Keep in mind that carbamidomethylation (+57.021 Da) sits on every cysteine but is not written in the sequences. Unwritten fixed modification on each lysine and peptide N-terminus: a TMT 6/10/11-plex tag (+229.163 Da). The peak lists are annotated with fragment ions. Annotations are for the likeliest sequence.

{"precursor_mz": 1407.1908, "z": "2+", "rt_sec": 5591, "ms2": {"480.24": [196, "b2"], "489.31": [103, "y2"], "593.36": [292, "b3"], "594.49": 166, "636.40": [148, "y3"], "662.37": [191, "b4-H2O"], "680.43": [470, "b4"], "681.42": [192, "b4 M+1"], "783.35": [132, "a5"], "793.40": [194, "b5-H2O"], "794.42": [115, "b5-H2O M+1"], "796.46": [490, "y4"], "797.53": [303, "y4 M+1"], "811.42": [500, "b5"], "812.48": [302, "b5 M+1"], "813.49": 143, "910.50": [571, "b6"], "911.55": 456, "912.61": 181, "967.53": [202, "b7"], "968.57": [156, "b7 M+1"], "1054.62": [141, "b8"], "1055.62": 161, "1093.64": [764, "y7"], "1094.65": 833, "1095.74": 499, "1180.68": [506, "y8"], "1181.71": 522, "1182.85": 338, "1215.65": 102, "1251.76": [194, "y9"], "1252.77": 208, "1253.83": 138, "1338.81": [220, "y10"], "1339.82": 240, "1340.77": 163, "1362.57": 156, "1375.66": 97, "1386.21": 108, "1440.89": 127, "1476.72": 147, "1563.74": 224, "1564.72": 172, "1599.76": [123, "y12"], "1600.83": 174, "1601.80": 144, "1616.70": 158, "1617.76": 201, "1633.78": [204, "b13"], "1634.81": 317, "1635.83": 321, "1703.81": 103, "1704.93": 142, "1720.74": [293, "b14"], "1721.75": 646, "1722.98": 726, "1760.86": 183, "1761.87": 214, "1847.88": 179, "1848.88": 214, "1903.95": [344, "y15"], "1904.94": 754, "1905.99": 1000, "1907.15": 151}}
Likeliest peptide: SYLSMVGSCCTSASPTVCFLK
ID confidence: confident
Modified residues: only the fixed ones | Calculated mass: 2812.3674 Da | Matched intensity: 40% | Cleavages seen: 15 of 20 | Protein match: Vitamin D-binding protein (GC, P02774) | Residues: 181-201 | Measured neutral mass: 2812.367 Da | Residues whose order the peaks leave open: S1-Y2, C10-T11, P15-V17, L20-K21

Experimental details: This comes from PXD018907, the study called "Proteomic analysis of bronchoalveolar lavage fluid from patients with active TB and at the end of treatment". Sample from Homo sapiens. BALF supernatant filtered, concentrated, albumin/IgG depleted, acetone precipitated, FASP trypsin digestion, TMT 10-plex labelling, pooled, C18 StageTip high-pH fractionation (10 fractions); nanoLC C18, Orbitrap Fusion Lumos, positive DDA SPS-MS3. Proteins were proteolysed with trypsin. For these measurements the instrument was Orbitrap Fusion Lumos and fragmentation was done by CID. Fragments were measured at unit resolution, so match them within 0.5 m/z.